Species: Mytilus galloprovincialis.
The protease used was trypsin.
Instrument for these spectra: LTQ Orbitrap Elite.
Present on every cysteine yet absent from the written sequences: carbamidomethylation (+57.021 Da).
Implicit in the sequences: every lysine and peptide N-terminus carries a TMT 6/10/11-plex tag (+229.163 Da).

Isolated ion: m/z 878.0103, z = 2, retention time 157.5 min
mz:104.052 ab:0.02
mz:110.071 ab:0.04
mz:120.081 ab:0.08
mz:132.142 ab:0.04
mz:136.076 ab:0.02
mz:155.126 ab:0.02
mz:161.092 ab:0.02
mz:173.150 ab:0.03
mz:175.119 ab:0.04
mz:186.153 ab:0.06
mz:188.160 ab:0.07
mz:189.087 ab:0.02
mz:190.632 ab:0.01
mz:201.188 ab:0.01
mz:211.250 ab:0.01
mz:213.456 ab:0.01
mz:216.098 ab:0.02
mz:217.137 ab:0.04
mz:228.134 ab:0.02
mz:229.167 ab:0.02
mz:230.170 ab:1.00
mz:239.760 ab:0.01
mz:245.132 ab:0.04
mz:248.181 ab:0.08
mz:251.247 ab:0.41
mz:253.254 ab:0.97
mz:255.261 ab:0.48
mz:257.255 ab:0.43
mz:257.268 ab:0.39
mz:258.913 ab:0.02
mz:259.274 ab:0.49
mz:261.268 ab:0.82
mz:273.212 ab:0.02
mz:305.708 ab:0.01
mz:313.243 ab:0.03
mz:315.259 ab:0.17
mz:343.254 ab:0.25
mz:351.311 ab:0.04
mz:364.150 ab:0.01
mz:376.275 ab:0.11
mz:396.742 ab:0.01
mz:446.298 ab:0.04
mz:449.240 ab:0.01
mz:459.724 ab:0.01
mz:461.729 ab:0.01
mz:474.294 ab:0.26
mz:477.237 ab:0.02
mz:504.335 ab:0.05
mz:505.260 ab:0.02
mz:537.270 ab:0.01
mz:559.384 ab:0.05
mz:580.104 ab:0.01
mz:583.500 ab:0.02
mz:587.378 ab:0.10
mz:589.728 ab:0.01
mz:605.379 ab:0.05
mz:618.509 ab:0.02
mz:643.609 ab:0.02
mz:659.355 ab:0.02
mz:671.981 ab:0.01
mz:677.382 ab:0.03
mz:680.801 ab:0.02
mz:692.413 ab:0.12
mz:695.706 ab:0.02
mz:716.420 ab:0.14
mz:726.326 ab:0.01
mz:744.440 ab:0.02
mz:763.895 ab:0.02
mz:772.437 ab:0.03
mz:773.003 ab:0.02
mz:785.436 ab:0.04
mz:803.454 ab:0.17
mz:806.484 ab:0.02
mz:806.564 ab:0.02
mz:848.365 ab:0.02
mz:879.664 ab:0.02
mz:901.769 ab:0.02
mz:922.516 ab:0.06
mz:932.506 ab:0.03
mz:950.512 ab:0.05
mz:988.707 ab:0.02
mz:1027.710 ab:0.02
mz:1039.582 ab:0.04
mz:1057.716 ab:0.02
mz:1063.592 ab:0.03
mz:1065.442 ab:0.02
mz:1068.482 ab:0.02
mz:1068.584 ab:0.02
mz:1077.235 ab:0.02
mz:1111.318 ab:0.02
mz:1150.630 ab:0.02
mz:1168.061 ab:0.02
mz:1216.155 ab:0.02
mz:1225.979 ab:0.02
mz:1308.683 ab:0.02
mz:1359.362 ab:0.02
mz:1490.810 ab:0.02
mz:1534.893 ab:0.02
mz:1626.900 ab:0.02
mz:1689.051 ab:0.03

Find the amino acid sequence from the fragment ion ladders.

The precursor, m/z 878.0103 with charge state 2+, has neutral mass 1754.006 Da.

y-ion series, C-terminus onward, starting at 19.018 (water plus a proton):
y1 376.275: +357.257 = K(+229.16)
y2 504.335: +128.060 = Q
y3 605.379: +101.044 = T
y4 692.413: +87.034 = S
y? 1039.582: +347.169 = an open gap
From the final y ion to the full peptide (MH+): 715.43 = an open gap

Reading the b ions from the N-terminus, with a proton (1.007) as the start:
b1 343.254: +342.247 = L/I with the terminal +229.16
b2 474.294: +131.040 = M
b3 587.378: +113.084 = L/I
b4 716.420: +129.042 = E
b5 803.454: +87.034 = S
b6 950.512: +147.058 = F
b7 1063.592: +113.080 = L/I
b8 1150.630: +87.038 = S
From the final b ion to the whole peptide (MH+ minus water): 586.37 = an open gap

Peptide match IMLESFISTQK; calc. mass 1754.005 Da. Note that the steps do not separate L from I.

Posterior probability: 99%
Peaks accounted for: 376.275 [y1], 504.335 [y2], 605.379 [y3], 692.413 [y4], 1039.582 [y7], 343.254 [b1], 474.294 [b2], 587.378 [b3], 716.420 [b4], 803.454 [b5], 950.512 [b6], 1063.592 [b7], 1150.630 [b8], 785.436 [b5-H2O], 932.506 [b6-H2O], 315.259 [a1], 446.298 [a2], 559.384 [a3], 364.150 [ESF internal], 449.240 [FIST internal], 477.237 [LESF internal], 104.052 [immonium M], 120.081 [immonium F], 230.170 [tag ion]